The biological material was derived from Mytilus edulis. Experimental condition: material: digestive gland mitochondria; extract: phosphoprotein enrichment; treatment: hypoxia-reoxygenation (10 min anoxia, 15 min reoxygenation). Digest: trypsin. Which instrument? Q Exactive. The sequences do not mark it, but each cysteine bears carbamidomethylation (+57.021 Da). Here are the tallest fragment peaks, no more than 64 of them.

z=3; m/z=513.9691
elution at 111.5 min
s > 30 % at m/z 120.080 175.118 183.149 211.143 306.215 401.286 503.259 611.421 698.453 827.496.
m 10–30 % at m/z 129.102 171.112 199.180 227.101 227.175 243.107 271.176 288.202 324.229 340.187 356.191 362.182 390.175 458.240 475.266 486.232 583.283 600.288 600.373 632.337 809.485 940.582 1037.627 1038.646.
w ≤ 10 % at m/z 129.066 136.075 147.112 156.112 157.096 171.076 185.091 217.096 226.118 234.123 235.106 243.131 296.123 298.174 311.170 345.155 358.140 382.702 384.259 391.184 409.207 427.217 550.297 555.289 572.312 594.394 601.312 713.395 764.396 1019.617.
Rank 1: IGANFPIESPIIIR (almost certain)
Precursor error: +2.2 ppm | Matched intensity: 77% | Backbone bonds with an ion: 10 of 13 | Neutral mass: 1538.885 Da
Peaks accounted for:
y(1) 175.118
y(2) 288.202
y(3) 401.286
y(5) 611.421
y(5)^2 306.215
y(6) 698.453
y(7) 827.496
y(8) 940.582
y(9) 1037.627
b(2) 171.112
b(4) 356.191
b(5) 503.259
b(7) 713.395
y(2)-NH3 271.176
y(3)-NH3 384.259
y(5)-NH3 594.394
y(7)-H2O 809.485
y(9)-H2O 1019.617
b(5)-NH3 486.232
b(6)-NH3 583.283
a(5) 475.266
internal GA 129.066
internal SP-CO 157.096
internal PI-CO 183.149
internal SP 185.091
internal II-CO 199.180
internal PI 211.143
internal II 227.175
internal GAN 243.107
internal IE 243.131
internal SPI 298.174
internal PII 324.229
internal PIE 340.187
internal GANF 390.175
internal PIES 427.217
Imm-F 120.080